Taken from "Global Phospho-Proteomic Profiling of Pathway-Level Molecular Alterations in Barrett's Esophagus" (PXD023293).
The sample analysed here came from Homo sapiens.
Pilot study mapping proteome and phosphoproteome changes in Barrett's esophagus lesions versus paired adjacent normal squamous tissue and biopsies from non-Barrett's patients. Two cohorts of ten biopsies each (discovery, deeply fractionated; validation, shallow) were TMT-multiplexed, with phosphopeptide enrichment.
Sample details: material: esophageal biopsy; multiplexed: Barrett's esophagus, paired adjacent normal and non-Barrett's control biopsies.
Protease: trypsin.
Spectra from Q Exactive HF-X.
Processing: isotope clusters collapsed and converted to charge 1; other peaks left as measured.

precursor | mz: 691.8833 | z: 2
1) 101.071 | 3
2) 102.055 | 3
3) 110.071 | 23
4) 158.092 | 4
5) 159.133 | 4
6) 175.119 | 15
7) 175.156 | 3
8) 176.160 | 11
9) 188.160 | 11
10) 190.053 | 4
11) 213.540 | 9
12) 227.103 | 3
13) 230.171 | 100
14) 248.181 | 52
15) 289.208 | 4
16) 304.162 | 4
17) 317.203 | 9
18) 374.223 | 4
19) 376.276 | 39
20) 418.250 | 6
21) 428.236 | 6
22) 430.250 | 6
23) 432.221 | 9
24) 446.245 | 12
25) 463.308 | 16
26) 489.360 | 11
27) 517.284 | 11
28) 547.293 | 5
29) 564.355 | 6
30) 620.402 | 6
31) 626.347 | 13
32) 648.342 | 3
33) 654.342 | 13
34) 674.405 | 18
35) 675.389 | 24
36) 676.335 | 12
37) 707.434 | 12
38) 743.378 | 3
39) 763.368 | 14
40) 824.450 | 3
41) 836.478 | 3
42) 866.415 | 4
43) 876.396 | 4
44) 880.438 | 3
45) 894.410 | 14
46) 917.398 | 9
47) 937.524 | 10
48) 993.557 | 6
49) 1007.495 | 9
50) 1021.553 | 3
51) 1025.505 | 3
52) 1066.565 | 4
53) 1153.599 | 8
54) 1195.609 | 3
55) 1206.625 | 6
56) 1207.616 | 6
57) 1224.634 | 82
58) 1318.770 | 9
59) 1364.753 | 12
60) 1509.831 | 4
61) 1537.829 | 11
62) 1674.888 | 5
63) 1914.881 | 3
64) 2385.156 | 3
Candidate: (tmt)-SETESMLK(tmt)
Confidence: near certain, 99%
Other contenders: none found
Modified residues: a TMT 6/10/11-plex tag on the N-terminus and a TMT 6/10/11-plex tag on K8
Chemical formula: C53[13C]8H105N11[15N]2O20S
Calculated mass: 1381.7529 Da
Mass error: -0.6 ppm
Intensity explained: 39%
Bond coverage: 7 of 7
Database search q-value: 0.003
From protein: Leukotriene A-4 hydrolase (LTA4H, P09960)
Protein positions: 236-243
Observed mass: 1381.752 Da
Stretches of unproven order: none
Annotated peaks: 102.055 (immonium E) | 230.171 (intact tag) | 289.208 (a1) | 317.203 (b1) | 376.276 (y1) | 418.250 (a2) | 428.236 (b2-H2O) | 446.245 (b2) | 489.360 (y2) | 547.293 (b3) | 620.402 (y3) | 648.342 (a4) | 676.335 (b4) | 707.434 (y4) | 763.368 (b5) | 836.478 (y5) | 866.415 (a6) | 876.396 (b6-H2O) | 894.410 (b6) | 937.524 (y6) | 1007.495 (b7) | 1066.565 (y7)